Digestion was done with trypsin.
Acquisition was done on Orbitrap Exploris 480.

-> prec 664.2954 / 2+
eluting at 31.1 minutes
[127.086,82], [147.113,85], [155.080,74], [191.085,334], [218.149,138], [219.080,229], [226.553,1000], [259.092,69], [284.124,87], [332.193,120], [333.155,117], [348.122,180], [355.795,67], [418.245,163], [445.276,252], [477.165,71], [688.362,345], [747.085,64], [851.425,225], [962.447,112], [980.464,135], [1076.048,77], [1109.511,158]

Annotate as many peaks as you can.
147.113 (y1), 218.149 (y2), 332.193 (y4), 445.276 (y5), 688.362 (y8), 851.425 (y9), 980.464 (y10), 1109.511 (y11), 219.080 (b2), 348.122 (b3), 477.165 (b4), 155.080 (b2-CH4SO), 284.124 (b3-CH4SO), 191.085 (a2), 259.092 (int. EE)

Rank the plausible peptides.
M[Oxidation]AEEYGADLGGAK, very strong, 99%

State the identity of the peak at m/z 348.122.
m/z: 348.122 | Ion: b3 | Description: the first 3 residues (MAE), charge 1+